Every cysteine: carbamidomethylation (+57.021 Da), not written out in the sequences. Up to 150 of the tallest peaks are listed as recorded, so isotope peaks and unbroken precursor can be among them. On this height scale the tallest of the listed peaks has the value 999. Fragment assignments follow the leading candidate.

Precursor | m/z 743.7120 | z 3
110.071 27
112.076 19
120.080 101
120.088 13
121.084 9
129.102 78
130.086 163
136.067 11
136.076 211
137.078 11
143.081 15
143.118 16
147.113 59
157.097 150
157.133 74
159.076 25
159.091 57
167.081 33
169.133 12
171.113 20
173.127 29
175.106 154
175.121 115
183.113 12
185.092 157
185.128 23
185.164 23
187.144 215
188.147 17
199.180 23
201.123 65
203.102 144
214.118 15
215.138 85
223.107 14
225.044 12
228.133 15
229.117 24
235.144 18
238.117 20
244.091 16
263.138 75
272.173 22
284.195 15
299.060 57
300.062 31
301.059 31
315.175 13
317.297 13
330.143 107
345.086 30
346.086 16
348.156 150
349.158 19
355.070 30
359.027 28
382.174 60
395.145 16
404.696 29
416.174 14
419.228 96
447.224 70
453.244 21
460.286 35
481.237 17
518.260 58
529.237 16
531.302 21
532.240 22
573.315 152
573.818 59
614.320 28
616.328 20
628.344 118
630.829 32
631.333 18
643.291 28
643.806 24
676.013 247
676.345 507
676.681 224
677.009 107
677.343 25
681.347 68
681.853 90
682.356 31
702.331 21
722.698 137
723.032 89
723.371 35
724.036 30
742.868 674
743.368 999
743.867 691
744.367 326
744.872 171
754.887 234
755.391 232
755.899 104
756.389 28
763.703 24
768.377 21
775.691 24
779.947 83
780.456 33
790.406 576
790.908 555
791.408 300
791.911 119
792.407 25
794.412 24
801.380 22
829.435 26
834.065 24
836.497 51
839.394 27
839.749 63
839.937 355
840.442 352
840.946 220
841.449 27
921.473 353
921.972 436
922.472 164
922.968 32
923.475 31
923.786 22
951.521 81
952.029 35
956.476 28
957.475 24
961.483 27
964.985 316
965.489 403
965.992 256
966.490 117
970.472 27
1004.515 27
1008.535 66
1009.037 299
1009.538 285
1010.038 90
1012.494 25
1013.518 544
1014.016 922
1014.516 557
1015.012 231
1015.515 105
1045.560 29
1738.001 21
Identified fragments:
imm. F: 120.080
imm. F isotope: 121.084
imm. Y: 136.076
imm. Y isotope: 137.078
a2: 175.106
b2-H2O: 185.092
b2: 203.102
int(PSY): 348.156
int(PSY) isotope: 349.158
int(PSYV): 447.224
int(PSYVA): 518.260
b5-H2O: 532.240
y19 3+: 676.345
y19 3+ isotope: 676.681
y19 3+ 2nd isotope: 677.009
y19 3+ 3rd isotope: 677.343
y13 2+: 681.853
y13 2+ isotope: 682.356
y17 2+: 921.972
y17 2+ isotope: 922.472
y17 2+ 2nd isotope: 922.968
y17 2+ 3rd isotope: 923.475
y18-H2O 2+: 956.476
y19 2+: 1014.016
y19 2+ isotope: 1014.516
y19 2+ 2nd isotope: 1015.012
y19 2+ 3rd isotope: 1015.515
y10: 1045.560
Peptide call: TTPSYVAFTDTERLVGDAAKS
Conf.: 60%
Other candidates: none of these (40%)
Neutral mass: 2228.114 Da

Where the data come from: The sample comes from Homo sapiens. Acquired with HCD fragmentation.